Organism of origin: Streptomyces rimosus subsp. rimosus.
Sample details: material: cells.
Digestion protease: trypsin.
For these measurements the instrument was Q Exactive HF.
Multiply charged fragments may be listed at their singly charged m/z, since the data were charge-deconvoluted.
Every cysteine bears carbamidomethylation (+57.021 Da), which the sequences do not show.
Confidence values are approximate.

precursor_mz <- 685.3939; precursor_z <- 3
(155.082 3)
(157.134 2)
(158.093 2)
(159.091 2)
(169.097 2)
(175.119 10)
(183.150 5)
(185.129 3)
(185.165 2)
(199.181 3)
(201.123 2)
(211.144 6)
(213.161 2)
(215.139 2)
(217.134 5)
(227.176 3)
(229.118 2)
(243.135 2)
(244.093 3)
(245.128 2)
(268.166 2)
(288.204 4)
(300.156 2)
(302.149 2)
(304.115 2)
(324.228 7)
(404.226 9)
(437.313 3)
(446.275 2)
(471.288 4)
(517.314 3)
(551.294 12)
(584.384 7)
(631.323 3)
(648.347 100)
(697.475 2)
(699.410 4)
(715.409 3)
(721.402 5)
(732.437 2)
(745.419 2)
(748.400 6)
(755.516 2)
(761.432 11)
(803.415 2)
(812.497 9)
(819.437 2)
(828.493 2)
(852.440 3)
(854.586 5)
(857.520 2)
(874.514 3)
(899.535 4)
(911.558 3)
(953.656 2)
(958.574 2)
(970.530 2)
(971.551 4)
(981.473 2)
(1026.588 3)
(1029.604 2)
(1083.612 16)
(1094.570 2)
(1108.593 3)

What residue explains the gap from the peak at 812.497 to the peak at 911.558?
Between the peaks lies a gap of 99.061, matching valine (V), for which the residue mass is 99.068.

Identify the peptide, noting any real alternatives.
1) LPLLFLDVDGPLLPFGATR	almost certain

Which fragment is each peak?
175.119: y1
404.226: y4
551.294: y5
648.347: y6
761.432: y7
874.514: y8
211.144: b2
324.228: b3
437.313: b4
584.384: b5
812.497: b7
911.558: b8
1026.588: b9
1083.612: b10
158.093: y1-NH3
631.323: y6-NH3
183.150: a2
155.082: internal GP
199.181: internal LL-CO
201.123: internal LD-CO
217.134: internal PF-CO
227.176: internal LL
229.118: internal LD
245.128: internal PF
268.166: internal GPL
302.149: internal PFG
699.410: internal PLLFLD

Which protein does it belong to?
Secreted protein (SRIMR7_01105, A0ABY3YTU1), residues 76 to 94.